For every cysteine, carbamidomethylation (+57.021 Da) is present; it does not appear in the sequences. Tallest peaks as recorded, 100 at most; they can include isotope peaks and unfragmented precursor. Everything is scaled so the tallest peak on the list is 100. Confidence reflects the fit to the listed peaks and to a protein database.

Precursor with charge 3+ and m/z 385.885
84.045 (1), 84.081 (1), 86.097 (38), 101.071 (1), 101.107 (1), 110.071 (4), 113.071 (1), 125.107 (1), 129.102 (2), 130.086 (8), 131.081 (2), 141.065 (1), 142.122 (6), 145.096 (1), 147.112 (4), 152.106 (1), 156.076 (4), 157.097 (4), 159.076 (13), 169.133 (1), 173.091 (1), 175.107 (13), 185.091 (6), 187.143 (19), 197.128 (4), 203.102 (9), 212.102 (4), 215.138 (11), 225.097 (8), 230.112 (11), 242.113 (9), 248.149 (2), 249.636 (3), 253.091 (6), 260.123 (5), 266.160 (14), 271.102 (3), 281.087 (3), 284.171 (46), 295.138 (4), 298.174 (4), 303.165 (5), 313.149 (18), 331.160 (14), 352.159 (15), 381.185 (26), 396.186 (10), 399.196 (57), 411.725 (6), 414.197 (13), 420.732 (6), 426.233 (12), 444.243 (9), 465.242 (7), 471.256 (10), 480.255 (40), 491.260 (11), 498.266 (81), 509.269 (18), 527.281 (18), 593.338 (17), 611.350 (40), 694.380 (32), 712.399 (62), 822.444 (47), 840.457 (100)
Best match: ITTGATIVN[Deamidated]HK, 0.99
Elemental formula: C50H86N14O17; Share of listed intensity explained: 87%; Bond coverage: 8 of 10; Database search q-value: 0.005; Order taken from the database: I1-T2, G4-A5
Marked peaks: Imm-K-NH3 84.081, Imm-L/I 86.097, Imm-K 101.107, Imm-H 110.071, y(1)-H2O 129.102, y(1)-NH3 130.086, int. TG-CO 131.081, int. TG-H2O 141.065, int. AT-CO 145.096, y(1) 147.112, int. TG 159.076, int. AT 173.091, int. TT-CO 175.107, int. TT-H2O 185.091, a(2) 187.143, b(2)-H2O 197.128, int. TT 203.102, int. TGA-H2O 212.102, b(2) 215.138, int. N[Deamidated]H-CO 225.097, int. TGA 230.112, int. TTG-H2O 242.113, y(4)^2 249.636, int. N[Deamidated]H 253.091, int. TTG 260.123, y(2)-H2O 266.160, y(2) 284.171, b(3)-H2O 298.174, int. TTGA 331.160, int. VN[Deamidated]H 352.159, y(3)-H2O 381.185, y(3) 399.196, y(8)-H2O^2 411.725, y(8)^2 420.732, b(5)-H2O 426.233, b(5) 444.243, int. IVN[Deamidated]H 465.242, y(9)^2 471.256, y(4)-H2O 480.255, y(4) 498.266, b(6)-H2O 527.281, y(5) 611.350, y(6)-H2O 694.380, y(6) 712.399, y(8)-H2O 822.444, y(8) 840.457

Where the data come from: The biological source of the sample is Solanum tuberosum. The study examines how the potato immune regulator StBPA1 controls pattern-recognition receptor signalling and resistance to bacterial wilt and late blight. This run is an in vitro kinase assay in which recombinant GST-StBPA was incubated with the MBP-StBAK1 kinase domain, and phosphorylation sites on StBPA were mapped by LC-MS/MS. The peptides come from proteins digested with trypsin. Instrument for these spectra: Q Exactive.